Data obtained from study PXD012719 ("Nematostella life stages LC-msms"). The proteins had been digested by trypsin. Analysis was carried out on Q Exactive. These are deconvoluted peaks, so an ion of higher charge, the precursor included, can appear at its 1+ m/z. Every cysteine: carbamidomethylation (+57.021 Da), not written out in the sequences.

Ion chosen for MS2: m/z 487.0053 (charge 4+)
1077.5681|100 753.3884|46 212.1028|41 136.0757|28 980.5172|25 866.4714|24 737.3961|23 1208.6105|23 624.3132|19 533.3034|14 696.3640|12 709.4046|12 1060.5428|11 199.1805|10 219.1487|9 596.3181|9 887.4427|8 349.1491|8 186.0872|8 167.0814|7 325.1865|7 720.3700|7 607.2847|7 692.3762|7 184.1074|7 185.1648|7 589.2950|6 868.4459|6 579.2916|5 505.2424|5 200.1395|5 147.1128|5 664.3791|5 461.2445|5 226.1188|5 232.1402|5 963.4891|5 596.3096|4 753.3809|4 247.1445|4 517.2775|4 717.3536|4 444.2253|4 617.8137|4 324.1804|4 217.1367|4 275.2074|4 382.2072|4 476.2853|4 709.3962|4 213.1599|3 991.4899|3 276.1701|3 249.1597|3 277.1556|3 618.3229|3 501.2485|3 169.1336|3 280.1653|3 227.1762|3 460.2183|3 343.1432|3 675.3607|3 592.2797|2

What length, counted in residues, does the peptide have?
Number of residues: 17.

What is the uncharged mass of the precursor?
1943.992 Da, obtained as 4 × (m/z − 1.00728).

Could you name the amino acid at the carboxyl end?
The residue is lysine (K).

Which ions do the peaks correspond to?
Imm-Y at 136.0757 | y1 at 147.1128 | internal PN-CO at 184.1074 | internal GQ at 186.0872 | internal PN at 212.1028 | internal YL-CO at 249.1597 | y2 at 275.2074 | b2 at 276.1701 | internal YL at 277.1556 | internal PNI at 325.1865 | internal MPN at 343.1432 | internal GQY at 349.1491 | internal PNIG at 382.2072 | b4-NH3 at 444.2253 | y4 at 476.2853 | y5 at 533.3034 | a5 at 596.3181 | b5-NH3 at 607.2847 | b5 at 624.3132 | y6 at 696.3640 | a6 at 709.4046 | b6-NH3 at 720.3700 | b6 at 737.3961 | y7 at 753.3884 | y8 at 866.4714 | b7 at 868.4459 | y9-NH3 at 963.4891 | y9 at 980.5172 | y10-NH3 at 1060.5428 | y10 at 1077.5681 | y11 at 1208.6105

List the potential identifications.
FKGQYLMPNIGYGSNKK
Certainty: 99%

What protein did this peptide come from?
60S ribosomal protein L32 (NEMVEDRAFT_v1g240738, A7RU93), residues 47 to 63.

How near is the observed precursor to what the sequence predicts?
The error is -0.3 ppm relative to the theoretical m/z of 487.0055.

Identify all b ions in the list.
b2, b5, b6 and b7.